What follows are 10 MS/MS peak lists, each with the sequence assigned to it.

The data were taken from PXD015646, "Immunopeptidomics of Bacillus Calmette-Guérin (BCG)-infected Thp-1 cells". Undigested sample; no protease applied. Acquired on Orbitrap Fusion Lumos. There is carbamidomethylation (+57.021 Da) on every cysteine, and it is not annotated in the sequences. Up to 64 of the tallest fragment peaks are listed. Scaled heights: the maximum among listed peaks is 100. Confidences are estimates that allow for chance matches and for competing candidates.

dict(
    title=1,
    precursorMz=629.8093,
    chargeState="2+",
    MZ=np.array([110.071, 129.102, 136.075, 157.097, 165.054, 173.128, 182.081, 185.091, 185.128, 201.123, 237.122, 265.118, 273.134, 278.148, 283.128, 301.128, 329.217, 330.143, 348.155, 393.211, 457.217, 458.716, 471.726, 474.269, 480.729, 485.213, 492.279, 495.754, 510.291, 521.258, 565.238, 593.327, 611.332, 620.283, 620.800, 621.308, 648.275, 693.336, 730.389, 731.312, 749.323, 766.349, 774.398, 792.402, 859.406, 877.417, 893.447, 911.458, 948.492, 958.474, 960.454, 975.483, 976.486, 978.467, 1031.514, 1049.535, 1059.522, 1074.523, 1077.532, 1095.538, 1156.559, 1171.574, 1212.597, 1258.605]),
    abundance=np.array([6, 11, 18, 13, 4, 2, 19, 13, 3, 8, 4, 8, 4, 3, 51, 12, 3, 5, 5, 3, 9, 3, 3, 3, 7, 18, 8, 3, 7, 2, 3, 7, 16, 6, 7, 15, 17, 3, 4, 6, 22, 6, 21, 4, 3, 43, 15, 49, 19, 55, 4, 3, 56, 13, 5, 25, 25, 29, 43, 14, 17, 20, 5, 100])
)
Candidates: {"SPYHYTKVTY": "99%"}
Formula: C60H83N13O17 | Theoretical neutral mass: 1257.6030 Da | Order not shown by the fragments: none
Peak assignments:
m/z 182.08: y1 +Y
m/z 283.13: y2 +T
m/z 510.29: y4 +KV
m/z 611.33: y5 +T
m/z 774.40: y6 +Y
m/z 911.46: y7 +H
m/z 1074.52: y8 +Y
m/z 1171.57: y9 +P
m/z 185.09: b2 +SP
m/z 348.16: b3 +Y
m/z 485.21: b4 +H
m/z 648.28: b5 +Y
m/z 749.32: b6 +T
m/z 877.42: b7 +K
m/z 976.49: b8 +V
m/z 1077.53: b9 +T
m/z 265.12: y2-H2O
m/z 492.28: y4-H2O
m/z 593.33: y5-H2O
m/z 893.45: y7-H2O
m/z 330.14: b3-H2O
m/z 731.31: b6-H2O
m/z 859.41: b7-H2O
m/z 958.47: b8-H2O
m/z 1059.52: b9-H2O
m/z 157.10: a2
m/z 457.22: a4
m/z 620.28: a5
m/z 948.49: a8
m/z 1049.54: a9
m/z 620.80: precursor-H2O^2+
m/z 1258.61: precursor
m/z 173.13: internal VT-CO
m/z 201.12: internal VT
m/z 273.13: internal YH-CO
m/z 301.13: internal YH
m/z 329.22: internal TKV
m/z 393.21: internal YTK
m/z 565.24: internal YHYT
m/z 110.07: immonium H
m/z 136.08: immonium Y

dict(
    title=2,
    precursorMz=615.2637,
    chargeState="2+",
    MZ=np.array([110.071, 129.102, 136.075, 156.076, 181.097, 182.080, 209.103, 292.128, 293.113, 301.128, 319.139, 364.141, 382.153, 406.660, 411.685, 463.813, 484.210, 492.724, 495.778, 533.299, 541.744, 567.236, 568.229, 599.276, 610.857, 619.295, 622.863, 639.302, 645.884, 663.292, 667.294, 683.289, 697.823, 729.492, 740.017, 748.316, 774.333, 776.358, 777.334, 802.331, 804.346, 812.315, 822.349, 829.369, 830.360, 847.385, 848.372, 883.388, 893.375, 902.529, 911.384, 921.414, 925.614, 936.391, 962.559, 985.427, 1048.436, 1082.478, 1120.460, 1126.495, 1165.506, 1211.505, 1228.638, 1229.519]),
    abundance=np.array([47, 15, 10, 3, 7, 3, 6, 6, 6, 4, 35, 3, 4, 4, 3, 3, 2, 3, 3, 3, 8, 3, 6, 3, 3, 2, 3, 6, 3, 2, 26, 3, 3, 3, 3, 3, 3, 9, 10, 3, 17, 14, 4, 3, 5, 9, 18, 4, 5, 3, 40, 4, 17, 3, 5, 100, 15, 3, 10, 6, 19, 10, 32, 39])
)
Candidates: {"M(ox)PHANMNVHY": "99%"}
Formula: C52H76N16O15S2 | Theoretical neutral mass: 1228.5117 Da | Order not shown by the fragments: M6-N7
Peak assignments:
m/z 182.08: y1 +Y
m/z 319.14: y2 +H
m/z 663.29: y5 +MNV
m/z 777.33: y6 +N
m/z 848.37: y7 +A
m/z 985.43: y8 +H
m/z 1082.48: y9 +P
m/z 541.74: y9^2+
m/z 382.15: b3 +M(ox)PH
m/z 567.24: b5 +AN
m/z 812.32: b7 +MN
m/z 406.66: b7^2+
m/z 911.38: b8 +V
m/z 1048.44: b9 +H
m/z 301.13: y2-H2O
m/z 181.10: b2-CH4SO
m/z 364.14: b3-H2O
m/z 748.32: b7-CH4SO
m/z 847.39: b8-CH4SO
m/z 893.38: b8-H2O
m/z 883.39: a8
m/z 1229.52: precursor
m/z 209.10: internal HA
m/z 110.07: immonium H
m/z 136.08: immonium Y

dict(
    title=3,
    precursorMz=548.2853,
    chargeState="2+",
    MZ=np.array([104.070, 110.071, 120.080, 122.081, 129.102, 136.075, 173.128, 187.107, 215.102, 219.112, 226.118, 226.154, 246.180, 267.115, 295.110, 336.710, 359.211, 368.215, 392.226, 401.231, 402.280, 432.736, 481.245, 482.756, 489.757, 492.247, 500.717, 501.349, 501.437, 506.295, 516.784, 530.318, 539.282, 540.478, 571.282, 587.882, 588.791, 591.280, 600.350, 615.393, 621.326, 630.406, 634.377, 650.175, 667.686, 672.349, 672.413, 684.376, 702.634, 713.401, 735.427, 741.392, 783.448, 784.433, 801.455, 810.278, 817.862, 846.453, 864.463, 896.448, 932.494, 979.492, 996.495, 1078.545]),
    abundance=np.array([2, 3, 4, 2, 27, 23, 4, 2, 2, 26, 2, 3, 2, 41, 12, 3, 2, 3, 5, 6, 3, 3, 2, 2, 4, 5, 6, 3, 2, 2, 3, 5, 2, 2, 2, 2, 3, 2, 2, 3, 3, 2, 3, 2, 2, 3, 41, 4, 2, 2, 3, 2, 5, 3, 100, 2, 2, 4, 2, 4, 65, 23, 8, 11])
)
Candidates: {"YMEGNVRKV": "99%"}
Formula: C47H78N14O14S | Theoretical neutral mass: 1094.5543 Da | Order not shown by the fragments: K8-V9
Peak assignments:
m/z 246.18: y2 +KV
m/z 402.28: y3 +R
m/z 501.35: y4 +V
m/z 615.39: y5 +N
m/z 672.41: y6 +G
m/z 336.71: y6^2+
m/z 801.46: y7 +E
m/z 401.23: y7^2+
m/z 932.49: y8 +M
m/z 295.11: b2 +YM
m/z 783.45: y7-H2O
m/z 784.43: y7-NH3
m/z 392.23: y7-H2O^2+
m/z 267.12: a2
m/z 539.28: precursor-H2O^2+
m/z 136.08: immonium Y

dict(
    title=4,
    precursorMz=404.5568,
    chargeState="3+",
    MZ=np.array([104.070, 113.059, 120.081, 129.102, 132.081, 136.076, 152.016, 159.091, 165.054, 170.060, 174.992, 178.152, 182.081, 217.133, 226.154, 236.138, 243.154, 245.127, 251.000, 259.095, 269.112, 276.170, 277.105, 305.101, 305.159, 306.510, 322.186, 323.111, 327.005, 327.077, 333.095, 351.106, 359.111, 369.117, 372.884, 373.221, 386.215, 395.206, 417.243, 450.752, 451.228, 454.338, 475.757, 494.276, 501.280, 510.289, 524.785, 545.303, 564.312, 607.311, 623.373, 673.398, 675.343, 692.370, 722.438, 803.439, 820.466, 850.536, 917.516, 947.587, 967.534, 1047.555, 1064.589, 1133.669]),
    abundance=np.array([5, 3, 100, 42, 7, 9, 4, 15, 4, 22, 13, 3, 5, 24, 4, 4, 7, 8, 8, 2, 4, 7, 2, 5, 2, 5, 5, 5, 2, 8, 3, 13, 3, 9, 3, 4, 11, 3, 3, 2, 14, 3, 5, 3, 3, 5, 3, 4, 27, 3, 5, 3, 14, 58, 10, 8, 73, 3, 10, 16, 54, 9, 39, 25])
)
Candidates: {"FPFKQLERF": "99%"}
Formula: C60H86N14O13 | Theoretical neutral mass: 1210.6499 Da | Order not shown by the fragments: R8-F9
Peak assignments:
m/z 322.19: y2 +RF
m/z 451.23: y3 +E
m/z 564.31: y4 +L
m/z 692.37: y5 +Q
m/z 820.47: y6 +K
m/z 967.53: y7 +F
m/z 1064.59: y8 +P
m/z 245.13: b2 +FP
m/z 305.16: y2-NH3
m/z 675.34: y5-NH3
m/z 803.44: y6-NH3
m/z 475.76: y7-NH3^2+
m/z 1047.56: y8-NH3
m/z 217.13: a2
m/z 276.17: internal FK
m/z 373.22: internal PFK
m/z 501.28: internal PFKQ
m/z 120.08: immonium F

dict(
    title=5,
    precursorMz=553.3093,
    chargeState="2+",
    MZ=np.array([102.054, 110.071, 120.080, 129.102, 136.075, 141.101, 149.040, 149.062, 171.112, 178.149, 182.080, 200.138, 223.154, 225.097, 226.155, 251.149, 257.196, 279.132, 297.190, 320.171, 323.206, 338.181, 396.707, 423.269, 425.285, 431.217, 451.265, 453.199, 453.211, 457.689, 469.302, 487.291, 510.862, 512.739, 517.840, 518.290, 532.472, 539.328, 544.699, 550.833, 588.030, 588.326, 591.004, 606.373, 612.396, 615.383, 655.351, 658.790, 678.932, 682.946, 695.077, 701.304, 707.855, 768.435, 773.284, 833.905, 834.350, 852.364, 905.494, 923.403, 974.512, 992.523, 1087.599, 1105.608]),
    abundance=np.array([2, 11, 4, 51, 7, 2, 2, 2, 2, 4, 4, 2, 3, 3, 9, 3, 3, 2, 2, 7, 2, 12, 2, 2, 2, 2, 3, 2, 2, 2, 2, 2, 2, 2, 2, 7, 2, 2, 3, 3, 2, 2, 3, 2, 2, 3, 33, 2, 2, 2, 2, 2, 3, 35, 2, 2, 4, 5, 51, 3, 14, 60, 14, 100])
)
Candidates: {"ISHLHRTEL": "99%"}
Formula: C48H80N16O14 | Theoretical neutral mass: 1104.6040 Da | Order not shown by the fragments: R6-E8
Peak assignments:
m/z 518.29: y4
m/z 655.35: y5 +H
m/z 768.44: y6 +L
m/z 905.49: y7 +H
m/z 992.52: y8 +S
m/z 338.18: b3 +ISH
m/z 451.27: b4 +L
m/z 588.33: b5 +H
m/z 974.51: b8 +RTE
m/z 320.17: b3-H2O
m/z 423.27: a4
m/z 1105.61: precursor
m/z 223.15: internal HL-CO
m/z 225.10: internal SH
m/z 251.15: internal HL
m/z 102.05: immonium E
m/z 110.07: immonium H

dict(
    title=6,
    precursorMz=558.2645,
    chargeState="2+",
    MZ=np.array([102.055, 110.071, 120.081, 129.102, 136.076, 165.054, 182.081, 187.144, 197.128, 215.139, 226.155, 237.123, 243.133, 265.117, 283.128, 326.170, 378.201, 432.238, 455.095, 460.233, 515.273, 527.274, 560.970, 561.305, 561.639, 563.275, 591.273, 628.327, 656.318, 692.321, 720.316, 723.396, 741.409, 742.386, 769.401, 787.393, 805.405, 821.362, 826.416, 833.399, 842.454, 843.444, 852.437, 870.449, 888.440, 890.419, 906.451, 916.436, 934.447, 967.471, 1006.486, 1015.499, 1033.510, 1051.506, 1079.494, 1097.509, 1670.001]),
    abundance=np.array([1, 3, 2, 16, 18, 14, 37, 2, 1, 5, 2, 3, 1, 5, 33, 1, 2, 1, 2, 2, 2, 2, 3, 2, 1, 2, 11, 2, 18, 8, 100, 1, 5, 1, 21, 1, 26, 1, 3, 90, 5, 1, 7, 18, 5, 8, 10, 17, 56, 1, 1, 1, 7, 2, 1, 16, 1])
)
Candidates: {"M(ox)GRVMELTY": "95%"}
Formula: C47H78N12O15S2 | Theoretical neutral mass: 1114.5151 Da | Order not shown by the fragments: M1-V4
Peak assignments:
m/z 182.08: y1 +Y
m/z 283.13: y2 +T
m/z 460.23: b4
m/z 591.27: b5 +M
m/z 720.32: b6 +E
m/z 833.40: b7 +L
m/z 934.45: b8 +T
m/z 265.12: y2-H2O
m/z 378.20: y3-H2O
m/z 527.27: b5-CH4SO
m/z 656.32: b6-CH4SO
m/z 769.40: b7-CH4SO
m/z 870.45: b8-CH4SO
m/z 916.44: b8-H2O
m/z 432.24: a4
m/z 563.28: a5
m/z 692.32: a6
m/z 805.41: a7
m/z 906.45: a8
m/z 187.14: internal LT-CO
m/z 197.13: internal LT-H2O
m/z 215.14: internal LT
m/z 243.13: internal EL
m/z 102.06: immonium E
m/z 136.08: immonium Y

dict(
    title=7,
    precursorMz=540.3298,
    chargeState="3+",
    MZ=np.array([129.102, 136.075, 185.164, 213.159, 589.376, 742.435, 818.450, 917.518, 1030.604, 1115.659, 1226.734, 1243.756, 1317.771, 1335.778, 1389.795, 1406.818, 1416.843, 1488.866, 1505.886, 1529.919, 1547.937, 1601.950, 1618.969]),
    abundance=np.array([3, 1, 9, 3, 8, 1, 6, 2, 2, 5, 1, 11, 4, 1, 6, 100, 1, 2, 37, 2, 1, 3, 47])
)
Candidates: {"IVYKIRAADKRSKA": "90%"}
Formula: C72H127N23O19 | Theoretical neutral mass: 1617.9679 Da | Order not shown by the fragments: I5-D9, K10-K13
Peak assignments:
m/z 589.38: y5
m/z 1115.66: y10
m/z 1243.76: y11 +K
m/z 1406.82: y12 +Y
m/z 1505.89: y13 +V
m/z 213.16: b2 +IV
m/z 1030.60: b9
m/z 1529.92: b13
m/z 1226.73: y11-NH3
m/z 1389.80: y12-NH3
m/z 1488.87: y13-NH3
m/z 185.16: a2
m/z 1618.97: precursor
m/z 136.08: immonium Y

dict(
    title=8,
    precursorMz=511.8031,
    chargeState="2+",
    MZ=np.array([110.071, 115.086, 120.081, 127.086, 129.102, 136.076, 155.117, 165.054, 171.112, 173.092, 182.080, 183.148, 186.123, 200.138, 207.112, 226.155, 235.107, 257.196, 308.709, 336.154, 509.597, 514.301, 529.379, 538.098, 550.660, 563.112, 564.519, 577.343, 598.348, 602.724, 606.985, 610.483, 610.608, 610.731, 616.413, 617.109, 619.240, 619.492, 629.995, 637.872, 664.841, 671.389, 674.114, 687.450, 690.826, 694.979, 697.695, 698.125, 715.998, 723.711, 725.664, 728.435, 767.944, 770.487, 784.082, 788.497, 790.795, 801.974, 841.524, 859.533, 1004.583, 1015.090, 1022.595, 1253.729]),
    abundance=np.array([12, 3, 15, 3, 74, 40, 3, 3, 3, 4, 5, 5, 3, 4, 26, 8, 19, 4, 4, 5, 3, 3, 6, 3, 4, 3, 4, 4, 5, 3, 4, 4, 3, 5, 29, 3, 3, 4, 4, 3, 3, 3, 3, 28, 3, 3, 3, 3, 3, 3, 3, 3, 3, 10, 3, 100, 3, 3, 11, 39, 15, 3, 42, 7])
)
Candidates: {"YATASLRKL": "99%"}
Formula: C46H79N13O13 | Theoretical neutral mass: 1021.5920 Da | Order not shown by the fragments: L6-L9
Peak assignments:
m/z 529.38: y4
m/z 616.41: y5 +S
m/z 308.71: y5^2+
m/z 687.45: y6 +A
m/z 788.50: y7 +T
m/z 859.53: y8 +A
m/z 235.11: b2 +YA
m/z 336.15: b3 +T
m/z 770.49: y7-H2O
m/z 841.52: y8-H2O
m/z 207.11: a2
m/z 1022.60: precursor
m/z 173.09: internal AT
m/z 136.08: immonium Y

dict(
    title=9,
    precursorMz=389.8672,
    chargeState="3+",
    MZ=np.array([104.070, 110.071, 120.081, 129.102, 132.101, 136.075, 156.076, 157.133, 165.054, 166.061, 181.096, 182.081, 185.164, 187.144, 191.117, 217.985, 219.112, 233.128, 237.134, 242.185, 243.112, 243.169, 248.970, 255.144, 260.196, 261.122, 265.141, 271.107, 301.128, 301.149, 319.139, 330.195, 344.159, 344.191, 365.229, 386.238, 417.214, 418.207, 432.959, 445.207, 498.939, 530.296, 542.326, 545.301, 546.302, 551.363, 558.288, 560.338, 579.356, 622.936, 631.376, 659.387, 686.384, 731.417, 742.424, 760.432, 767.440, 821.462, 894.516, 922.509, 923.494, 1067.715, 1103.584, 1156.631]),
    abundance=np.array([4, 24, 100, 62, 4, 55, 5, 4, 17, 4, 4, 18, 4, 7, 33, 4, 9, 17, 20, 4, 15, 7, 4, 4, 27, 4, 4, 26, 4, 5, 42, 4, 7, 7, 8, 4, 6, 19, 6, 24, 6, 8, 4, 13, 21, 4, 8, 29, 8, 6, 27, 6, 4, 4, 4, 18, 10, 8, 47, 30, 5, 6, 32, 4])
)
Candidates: {"M(ox)PYTLKVHY": "99%"}
Formula: C55H82N12O14S | Theoretical neutral mass: 1166.5794 Da | Order not shown by the fragments: M1-P2
Peak assignments:
m/z 182.08: y1 +Y
m/z 319.14: y2 +H
m/z 418.21: y3 +V
m/z 546.30: y4 +K
m/z 659.39: y5 +L
m/z 330.20: y5^2+
m/z 760.43: y6 +T
m/z 923.49: y7 +Y
m/z 301.13: y2-H2O
m/z 265.14: y4-NH3^2+
m/z 742.42: y6-H2O
m/z 181.10: b2-CH4SO
m/z 344.16: b3-CH4SO
m/z 445.21: b4-CH4SO
m/z 558.29: b5-CH4SO
m/z 686.38: b6-CH4SO
m/z 922.51: b8-CH4SO
m/z 365.23: internal KVH
m/z 110.07: immonium H
m/z 136.08: immonium Y

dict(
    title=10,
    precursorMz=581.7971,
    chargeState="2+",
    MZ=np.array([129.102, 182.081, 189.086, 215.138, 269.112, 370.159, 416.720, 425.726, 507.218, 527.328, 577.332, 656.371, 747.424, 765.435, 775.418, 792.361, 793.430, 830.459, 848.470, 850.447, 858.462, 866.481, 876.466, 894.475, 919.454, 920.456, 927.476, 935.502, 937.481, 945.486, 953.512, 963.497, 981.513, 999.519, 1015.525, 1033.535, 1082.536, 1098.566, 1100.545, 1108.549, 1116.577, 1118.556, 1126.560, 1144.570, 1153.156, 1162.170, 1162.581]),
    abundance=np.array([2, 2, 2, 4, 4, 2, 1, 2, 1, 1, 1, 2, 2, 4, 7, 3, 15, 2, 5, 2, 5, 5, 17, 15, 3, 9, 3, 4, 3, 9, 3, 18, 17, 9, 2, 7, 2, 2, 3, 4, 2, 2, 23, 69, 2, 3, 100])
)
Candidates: {"ELKREHTSY": "99%"}
Formula: C50H79N15O17 | Theoretical neutral mass: 1161.5778 Da | Order not shown by the fragments: none
Peak assignments:
m/z 182.08: y1 +Y
m/z 269.11: y2 +S
m/z 370.16: y3 +T
m/z 507.22: y4 +H
m/z 792.36: y6 +RE
m/z 920.46: y7 +K
m/z 1033.54: y8 +L
m/z 527.33: b4
m/z 656.37: b5 +E
m/z 793.43: b6 +H
m/z 894.48: b7 +T
m/z 981.51: b8 +S
m/z 1015.53: y8-H2O
m/z 775.42: b6-H2O
m/z 876.47: b7-H2O
m/z 963.50: b8-H2O
m/z 215.14: a2
m/z 765.44: a6
m/z 866.48: a7
m/z 953.51: a8
m/z 1162.58: precursor